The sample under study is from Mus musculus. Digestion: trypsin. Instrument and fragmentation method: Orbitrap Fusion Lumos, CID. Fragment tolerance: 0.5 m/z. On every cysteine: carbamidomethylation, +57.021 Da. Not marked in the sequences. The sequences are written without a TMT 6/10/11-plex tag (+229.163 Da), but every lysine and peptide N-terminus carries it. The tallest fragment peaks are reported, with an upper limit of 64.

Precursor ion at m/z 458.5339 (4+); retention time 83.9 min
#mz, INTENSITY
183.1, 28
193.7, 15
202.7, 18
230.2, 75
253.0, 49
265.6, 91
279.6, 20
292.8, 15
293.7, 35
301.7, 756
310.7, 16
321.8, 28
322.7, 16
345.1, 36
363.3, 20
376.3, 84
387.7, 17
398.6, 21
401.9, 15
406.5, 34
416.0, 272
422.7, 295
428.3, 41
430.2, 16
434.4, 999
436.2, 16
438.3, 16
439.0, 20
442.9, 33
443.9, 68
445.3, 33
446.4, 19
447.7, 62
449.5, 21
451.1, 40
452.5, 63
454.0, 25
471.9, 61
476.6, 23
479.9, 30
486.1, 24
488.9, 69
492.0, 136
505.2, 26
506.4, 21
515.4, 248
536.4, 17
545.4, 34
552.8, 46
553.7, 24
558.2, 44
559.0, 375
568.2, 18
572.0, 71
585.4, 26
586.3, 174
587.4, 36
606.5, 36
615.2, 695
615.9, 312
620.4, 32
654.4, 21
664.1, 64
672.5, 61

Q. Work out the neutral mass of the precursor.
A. 1830.106 Da, i.e. (m/z − 1.00728) × 4.

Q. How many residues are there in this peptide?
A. 12 residues.

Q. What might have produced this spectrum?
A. RTDSLSSLRPIK (99%)

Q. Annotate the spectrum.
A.
y1+ +K: 376.3
y3+ +PI: 586.3
y7++: 515.4
y9++ +SL: 615.2
b3++ +RTD: 301.7
b9+++: 416.0
y3+ isotope: 587.4